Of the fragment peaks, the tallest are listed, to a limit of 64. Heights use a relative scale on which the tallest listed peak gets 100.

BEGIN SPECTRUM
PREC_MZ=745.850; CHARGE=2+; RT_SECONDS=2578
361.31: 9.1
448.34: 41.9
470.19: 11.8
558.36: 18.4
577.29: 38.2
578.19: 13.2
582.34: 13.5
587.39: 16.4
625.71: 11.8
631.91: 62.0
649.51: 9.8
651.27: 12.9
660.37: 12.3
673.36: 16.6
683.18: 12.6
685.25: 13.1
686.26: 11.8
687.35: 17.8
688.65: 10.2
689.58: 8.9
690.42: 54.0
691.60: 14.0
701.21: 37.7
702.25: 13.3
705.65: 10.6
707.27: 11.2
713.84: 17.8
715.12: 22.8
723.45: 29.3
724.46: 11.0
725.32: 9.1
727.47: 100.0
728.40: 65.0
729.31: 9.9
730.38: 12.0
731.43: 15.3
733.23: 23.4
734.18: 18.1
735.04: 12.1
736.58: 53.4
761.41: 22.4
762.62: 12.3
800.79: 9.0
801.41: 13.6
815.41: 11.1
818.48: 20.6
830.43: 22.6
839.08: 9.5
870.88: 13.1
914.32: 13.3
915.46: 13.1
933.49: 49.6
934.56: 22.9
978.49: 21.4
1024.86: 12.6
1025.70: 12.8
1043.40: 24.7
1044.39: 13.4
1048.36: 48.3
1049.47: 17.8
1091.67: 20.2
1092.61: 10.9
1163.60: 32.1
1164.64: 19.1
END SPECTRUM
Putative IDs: {"LDVDDN(+0.98)GALESVSR": 0.99}
Formula: C60H99N17O27
Calculated mass: 1489.6896 Da
Intensity explained: 46%
Backbone bonds with an ion: 10 of 13
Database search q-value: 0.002
Observed mass: 1489.685 Da
Order not shown by the fragments: L1-D2, V12-R14
What each peak is: {"y3": 361.31, "y4": 448.34, "y5": 577.29, "y6": 690.42, "y7": 761.41, "y8": 818.48, "y9": 933.49, "y10": 1048.36, "y11": 1163.60, "y11²⁺": 582.34, "y12²⁺": 631.91, "b5": 558.36, "b7": 730.38, "b10": 1043.40, "b6 or y6-NH3": 673.36, "b8 or y8-NH3": 801.41, "precursor-H2O²⁺": 736.58, "y5+i": 578.19, "y6+i": 691.60, "y9+i": 934.56, "b10+i": 1044.39, "y10+i": 1049.47, "y11+i": 1164.64}

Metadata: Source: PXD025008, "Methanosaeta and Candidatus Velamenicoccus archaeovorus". Sample conditions: run type: fraction series; organism: Methanosaeta and Candidatus Velamenicoccus archaeovorus (enrichment culture); material: cells; medium: methanogenic medium with limonene as carbon source; fraction: gel slice 02. The digesting enzyme was trypsin. Note that the data were acquired on LTQ Orbitrap Velos with CID fragmentation. Fragment masses are of low resolution, good to about 0.5 m/z.